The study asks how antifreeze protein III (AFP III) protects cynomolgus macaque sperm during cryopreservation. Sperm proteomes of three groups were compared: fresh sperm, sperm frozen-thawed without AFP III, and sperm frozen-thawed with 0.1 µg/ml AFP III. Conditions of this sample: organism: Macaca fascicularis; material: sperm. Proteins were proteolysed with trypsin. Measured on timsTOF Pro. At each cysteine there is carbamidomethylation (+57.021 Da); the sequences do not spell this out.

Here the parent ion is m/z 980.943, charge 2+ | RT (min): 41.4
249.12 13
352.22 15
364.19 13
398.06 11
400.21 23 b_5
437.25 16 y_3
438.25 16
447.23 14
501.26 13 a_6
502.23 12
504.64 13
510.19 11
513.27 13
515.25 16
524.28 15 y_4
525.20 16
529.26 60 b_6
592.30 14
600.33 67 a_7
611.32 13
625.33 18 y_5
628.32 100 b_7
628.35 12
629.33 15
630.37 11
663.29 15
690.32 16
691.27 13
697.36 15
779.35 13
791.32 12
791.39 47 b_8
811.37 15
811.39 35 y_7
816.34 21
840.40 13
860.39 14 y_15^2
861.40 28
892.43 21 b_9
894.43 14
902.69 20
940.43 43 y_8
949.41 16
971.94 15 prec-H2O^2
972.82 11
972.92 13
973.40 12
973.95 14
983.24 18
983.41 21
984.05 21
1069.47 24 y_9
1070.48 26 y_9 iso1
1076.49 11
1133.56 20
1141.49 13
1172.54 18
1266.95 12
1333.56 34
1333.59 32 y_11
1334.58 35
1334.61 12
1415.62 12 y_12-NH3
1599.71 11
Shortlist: {"GAISAEVYTEEDATSYVR": 0.99}
PTMs: none | Molecular formula: C84H129N21O33 | Calculated mass: 1959.9062 Da | Explained intensity: 45% | Bonds covered: 11 of 17 | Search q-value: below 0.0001 | Neutral mass: 1959.871 Da